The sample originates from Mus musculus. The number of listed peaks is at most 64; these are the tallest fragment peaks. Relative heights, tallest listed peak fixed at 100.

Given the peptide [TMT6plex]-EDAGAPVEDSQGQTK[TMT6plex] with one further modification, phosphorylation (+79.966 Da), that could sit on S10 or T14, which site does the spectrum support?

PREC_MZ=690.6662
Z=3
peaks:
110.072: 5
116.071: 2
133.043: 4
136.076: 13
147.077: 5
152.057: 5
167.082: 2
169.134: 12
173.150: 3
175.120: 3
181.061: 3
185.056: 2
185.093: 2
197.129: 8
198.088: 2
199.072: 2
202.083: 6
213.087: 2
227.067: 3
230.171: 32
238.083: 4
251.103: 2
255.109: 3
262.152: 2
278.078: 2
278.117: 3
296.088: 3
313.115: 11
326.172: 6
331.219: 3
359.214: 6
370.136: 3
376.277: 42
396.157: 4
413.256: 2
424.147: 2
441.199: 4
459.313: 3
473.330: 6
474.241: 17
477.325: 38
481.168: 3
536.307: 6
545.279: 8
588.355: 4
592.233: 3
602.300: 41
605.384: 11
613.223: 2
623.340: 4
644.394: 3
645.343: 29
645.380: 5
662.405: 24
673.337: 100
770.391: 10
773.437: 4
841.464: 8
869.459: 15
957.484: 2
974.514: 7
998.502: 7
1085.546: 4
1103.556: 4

The assignment to S10 agrees with y2 at 477.325, y3 at 605.384 and y4 at 662.405, while the assignment to T14 does not. The modification is placed on S10, which gives [TMT6plex]-EDAGAPVEDS[Phospho]QGQTK[TMT6plex].

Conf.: 0.99
Peaks accounted for: 673.337 (b5), 376.277 (y1), 602.300 (b4), 477.325 (y2), 230.171 (tag ion), 645.343 (a5), 662.405 (y4), 474.241 (b2), 869.459 (b7), 169.134 (int PV-CO), 605.384 (y3), 770.391 (b6), 545.279 (b3), 197.129 (int PV), 841.464 (a7), 974.514 (y7-H3PO4), 998.502 (b8), 326.172 (int PVE), 359.214 (b1), 645.380 (y4-NH3), 773.437 (y5-NH3), 588.355 (y3-NH3), 1103.556 (y8-H3PO4), 441.199 (int PVED), 459.313 (y2-H2O), 331.219 (a1), 644.394 (y4-H2O)